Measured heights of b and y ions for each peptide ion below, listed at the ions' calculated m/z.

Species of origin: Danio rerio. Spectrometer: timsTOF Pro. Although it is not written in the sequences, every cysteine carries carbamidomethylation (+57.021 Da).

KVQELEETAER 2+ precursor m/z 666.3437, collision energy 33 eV
356.229 95% (b3)
375.199 98% (y3)
476.246 100% (y4)
485.272 84% (b4)
598.356 19% (b5)
605.289 52% (y5)
734.332 34% (y6)
847.416 47% (y7)
976.458 40% (y8)
1104.517 18% (y9)
1157.568 60% (b10)

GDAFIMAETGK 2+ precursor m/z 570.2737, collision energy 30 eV
244.093 35% (b3)
305.182 46% (y3)
391.161 30% (b4)
434.225 15% (y4)
504.245 26% (b5)
505.262 62% (y5)
635.286 8% (b6)
636.302 100% (y6)
749.386 75% (y7)
896.455 18% (y8)
967.492 8% (y9)

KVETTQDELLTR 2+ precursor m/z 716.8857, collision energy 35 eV
228.171 20% (b2)
276.167 33% (y2)
357.213 65% (b3)
389.251 23% (y3)
458.261 23% (b4)
502.335 49% (y4)
559.309 25% (b5)
631.377 29% (y5)
687.367 26% (b6)
746.404 42% (y6)
802.394 15% (b7)
874.463 100% (y7)
931.437 8% (b8)
975.511 52% (y8)
1044.521 6% (b9)
1076.558 17% (y9)
1205.601 53% (y10)
1304.669 7% (y11)

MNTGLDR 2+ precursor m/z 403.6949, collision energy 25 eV
246.091 14% (b2)
290.146 9% (y2)
403.230 31% (y3)
404.160 22% (b4)
460.251 62% (y4)
561.299 100% (y5)
675.342 76% (y6)

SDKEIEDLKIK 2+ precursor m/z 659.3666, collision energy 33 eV
203.066 18% (b2)
260.197 39% (y2)
331.161 35% (b3)
388.292 32% (y3)
460.204 100% (b4)
501.376 30% (y4)
573.288 40% (b5)
616.403 45% (y5)
702.330 27% (b6)
745.445 54% (y6)
817.357 57% (b7)
858.529 77% (y7)
930.441 17% (b8)
987.572 35% (y8)
1058.536 7% (b9)
1115.667 21% (y9)
1171.620 10% (b10)

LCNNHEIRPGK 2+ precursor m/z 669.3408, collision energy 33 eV
274.122 13% (b2)
301.187 100% (y3)
388.165 38% (b3)
457.288 78% (y4)
502.208 65% (b4)
570.372 68% (y5)
639.267 68% (b5)
699.415 60% (y6)
768.309 68% (b6)
836.474 42% (y7)
881.393 12% (b7)
950.517 12% (y8)
1037.495 44% (b8)
1064.560 38% (y9)
1224.590 14% (y10)

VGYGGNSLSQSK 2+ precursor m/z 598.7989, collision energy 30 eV
320.160 17% (b3)
362.203 33% (y3)
449.235 40% (y4)
548.246 100% (b6)
562.320 75% (y5)
649.352 36% (y6)
763.394 36% (y7)
820.416 14% (y8)
877.437 97% (y9)
1040.501 14% (y10)

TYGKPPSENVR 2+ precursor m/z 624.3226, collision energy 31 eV
388.230 56% (y3)
450.235 35% (b4)
547.287 30% (b5)
604.305 14% (y5)
701.358 42% (y6)
798.410 100% (y7)
983.527 36% (y9)

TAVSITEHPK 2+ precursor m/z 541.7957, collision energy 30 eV
244.166 56% (y2)
359.193 82% (b4)
381.224 45% (y3)
472.277 75% (b5)
510.267 18% (y4)
611.315 84% (y5)
724.399 20% (y6)
811.431 42% (y7)
910.499 100% (y8)
981.536 67% (y9)

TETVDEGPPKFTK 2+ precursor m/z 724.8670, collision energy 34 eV
231.098 70% (b2)
248.160 53% (y2)
332.145 37% (b3)
395.229 56% (y3)
431.214 20% (b4)
523.324 55% (y4)
546.241 92% (b5)
620.377 58% (y5)
675.283 10% (b6)
717.429 74% (y6)
774.451 100% (y7)
829.357 53% (b8)
903.493 46% (y8)
1018.520 42% (y9)
1054.505 20% (b10)
1117.589 10% (y10)
1201.573 20% (b11)
1218.636 18% (y11)

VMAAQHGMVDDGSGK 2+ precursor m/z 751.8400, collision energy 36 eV
231.116 72% (b2)
291.166 17% (y3)
302.153 72% (b3)
348.188 95% (y4)
373.190 20% (b4)
463.215 95% (y5)
501.249 18% (b5)
578.242 48% (y6)
638.308 100% (b6)
677.310 77% (y7)
695.329 15% (b7)
808.351 83% (y8)
826.370 15% (b8)
865.372 78% (y9)
925.438 70% (b9)
1002.431 33% (y10)
1040.465 18% (b10)
1130.490 63% (y11)
1201.527 18% (y12)
1212.514 20% (b12)